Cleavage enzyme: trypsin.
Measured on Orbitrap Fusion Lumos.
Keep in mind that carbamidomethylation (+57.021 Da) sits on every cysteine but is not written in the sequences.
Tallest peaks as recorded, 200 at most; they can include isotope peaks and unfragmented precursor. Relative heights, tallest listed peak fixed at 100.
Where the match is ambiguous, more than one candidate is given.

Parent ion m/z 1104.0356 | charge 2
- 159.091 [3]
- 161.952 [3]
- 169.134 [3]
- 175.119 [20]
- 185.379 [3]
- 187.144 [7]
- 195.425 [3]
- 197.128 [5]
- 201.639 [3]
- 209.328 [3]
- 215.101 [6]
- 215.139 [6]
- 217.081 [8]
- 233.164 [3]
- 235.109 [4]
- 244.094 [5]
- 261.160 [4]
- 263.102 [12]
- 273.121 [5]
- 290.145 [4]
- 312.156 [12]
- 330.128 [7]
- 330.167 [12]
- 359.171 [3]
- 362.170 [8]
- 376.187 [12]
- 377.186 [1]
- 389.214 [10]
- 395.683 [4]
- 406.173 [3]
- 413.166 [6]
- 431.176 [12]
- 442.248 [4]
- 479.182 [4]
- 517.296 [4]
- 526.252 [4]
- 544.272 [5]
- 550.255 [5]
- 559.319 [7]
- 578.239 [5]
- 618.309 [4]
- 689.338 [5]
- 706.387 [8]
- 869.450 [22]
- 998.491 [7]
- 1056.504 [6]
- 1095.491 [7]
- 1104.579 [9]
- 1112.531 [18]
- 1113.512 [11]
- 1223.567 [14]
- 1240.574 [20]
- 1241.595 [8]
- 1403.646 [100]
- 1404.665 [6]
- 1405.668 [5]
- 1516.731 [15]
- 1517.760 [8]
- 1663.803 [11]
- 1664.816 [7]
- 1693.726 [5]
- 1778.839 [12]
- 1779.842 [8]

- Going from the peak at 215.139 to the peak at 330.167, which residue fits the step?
  It works out to 115.028, which fits aspartate (D) (residue mass 115.027).

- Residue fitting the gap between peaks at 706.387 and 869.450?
  The gap is 163.063, which matches tyrosine (Y), residue mass 163.063.

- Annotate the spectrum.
  y1 +R 175.119, y2 +D 290.145, y3 +V 389.214, y5 +GI 559.319, y6 +F 706.387, y7 +Y 869.450, y8 +E 998.491, y9 +N 1112.531, y11 +YQ 1403.646, y12 +I 1516.731, y13 +F 1663.803, y14 +D 1778.839, b2 +IT 215.139, b3 +D 330.167, y2-NH3 273.121, y10-NH3 1223.567, b2-H2O 197.128, b3-H2O 312.156, b5-H2O 526.252, a2 187.144, DV internal 215.101, TD internal 217.081, FI-CO internal 233.164, DF-CO internal 235.109, NE internal 244.094, FI internal 261.160, DF internal 263.102, DVD internal 330.128, VDF internal 362.170, DFI internal 376.187, YQN internal 406.173, TDVD internal 431.176, y13+i 1664.816, y14+i 1779.842

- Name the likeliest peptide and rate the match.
  ITDVDFIYQNEYFGIVDR (99%)

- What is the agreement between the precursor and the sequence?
  Compared with the calculated m/z (1104.0364), the error amounts to -0.7 ppm.

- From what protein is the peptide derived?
  AAA+ ATPase domain-containing protein (g.40553, A0A1B6F8M3, Cuerna arida), residues 1820 to 1837; it is shared, with other genes numbering 1.